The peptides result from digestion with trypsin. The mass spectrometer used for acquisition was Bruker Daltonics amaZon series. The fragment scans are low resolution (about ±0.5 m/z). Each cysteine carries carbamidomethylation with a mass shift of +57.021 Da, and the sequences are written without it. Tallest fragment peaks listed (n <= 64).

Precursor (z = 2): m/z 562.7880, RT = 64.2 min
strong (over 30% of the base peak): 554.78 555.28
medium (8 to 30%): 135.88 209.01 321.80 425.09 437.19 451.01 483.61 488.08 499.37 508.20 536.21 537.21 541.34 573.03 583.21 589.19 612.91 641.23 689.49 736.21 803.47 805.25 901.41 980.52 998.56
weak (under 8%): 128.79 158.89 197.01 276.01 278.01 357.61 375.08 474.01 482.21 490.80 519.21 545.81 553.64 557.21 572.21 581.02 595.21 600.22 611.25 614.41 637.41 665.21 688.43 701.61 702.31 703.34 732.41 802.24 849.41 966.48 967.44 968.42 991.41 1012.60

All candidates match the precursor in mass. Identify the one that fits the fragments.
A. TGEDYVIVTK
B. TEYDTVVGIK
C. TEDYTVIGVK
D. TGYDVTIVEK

Answer: D

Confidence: 0.99
Identified fragments: 276.01 -> y2+ +EK; 375.08 -> y3+ +V; 488.08 -> y4+ +I; 589.19 -> y5+ +T; 688.43 -> y6+ +V; 803.47 -> y7+ +D; 966.48 -> y8+ +Y; 483.61 -> y8++; 158.89 -> b2+ +TG; 437.19 -> b4+ +YD; 536.21 -> b5+ +V; 849.41 -> b8+ +TIV; 572.21 -> y5-NH3+; 732.41 -> b7-H2O+; 508.20 -> a5+; 135.88 -> imm Y